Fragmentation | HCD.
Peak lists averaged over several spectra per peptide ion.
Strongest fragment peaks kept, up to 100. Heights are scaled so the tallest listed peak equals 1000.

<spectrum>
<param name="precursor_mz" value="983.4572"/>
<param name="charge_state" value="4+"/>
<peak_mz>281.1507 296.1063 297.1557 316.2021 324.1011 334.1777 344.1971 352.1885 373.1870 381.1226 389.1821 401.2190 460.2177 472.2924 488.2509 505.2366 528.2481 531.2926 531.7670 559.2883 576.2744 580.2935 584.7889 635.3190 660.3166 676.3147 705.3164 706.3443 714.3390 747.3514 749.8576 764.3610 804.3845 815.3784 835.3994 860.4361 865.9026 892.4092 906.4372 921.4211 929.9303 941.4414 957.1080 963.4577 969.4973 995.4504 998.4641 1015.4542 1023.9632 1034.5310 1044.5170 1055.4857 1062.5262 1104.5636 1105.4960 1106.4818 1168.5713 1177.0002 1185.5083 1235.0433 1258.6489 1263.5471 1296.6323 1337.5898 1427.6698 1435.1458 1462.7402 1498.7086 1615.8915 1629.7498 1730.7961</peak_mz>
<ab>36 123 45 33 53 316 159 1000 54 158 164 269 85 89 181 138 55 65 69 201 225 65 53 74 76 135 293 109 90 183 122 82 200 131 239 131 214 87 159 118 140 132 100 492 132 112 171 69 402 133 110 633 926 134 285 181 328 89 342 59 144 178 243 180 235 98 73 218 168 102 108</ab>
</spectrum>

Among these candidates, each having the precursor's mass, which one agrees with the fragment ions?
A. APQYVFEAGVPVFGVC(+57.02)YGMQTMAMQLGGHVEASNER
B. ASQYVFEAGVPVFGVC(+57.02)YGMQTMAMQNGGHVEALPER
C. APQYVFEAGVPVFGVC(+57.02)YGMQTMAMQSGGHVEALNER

The answer is A.

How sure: almost certain
Fragment ions:
296.1063	internal C(+57.02)Y-CO
297.1557	b3
324.1011	internal C(+57.02)Y
344.1971	internal PVF
373.1870	internal MQL
381.1226	internal C(+57.02)YG
389.1821	internal PQY
401.2190	internal PVFG
460.2177	b4
488.2509	internal PQYV
505.2366	y4
528.2481	y10(2+)
531.2926	a5
559.2883	b5
576.2744	y5
584.7889	y11(2+)
635.3190	internal PQYVF
660.3166	internal PVFGVC(+57.02)
705.3164	y6
714.3390	y13(2+)
749.8576	y14(2+)
764.3610	internal PQYVFE
804.3845	y7
815.3784	y15(2+)
835.3994	b7
865.9026	y16(2+)
906.4372	b8
921.4211	y17-NH3(2+)
929.9303	y17(2+)
941.4414	y8
957.1080	y26(3+)
963.4577	b9
995.4504	y18(2+)
998.4641	y9
1015.4542	y19-NH3(2+)
1023.9632	y19(2+)
1034.5310	a10
1044.5170	b10-H2O
1055.4857	y10
1062.5262	b10
1105.4960	y20(2+)
1168.5713	y11
1177.0002	y21-NH3(2+)
1185.5083	y21(2+)
1235.0433	y22(2+)
1258.6489	b12
1263.5471	y23(2+)
1296.6323	y12
1427.6698	y13
1435.1458	y26(2+)
1462.7402	b14
1498.7086	y14
1629.7498	y15
1730.7961	y16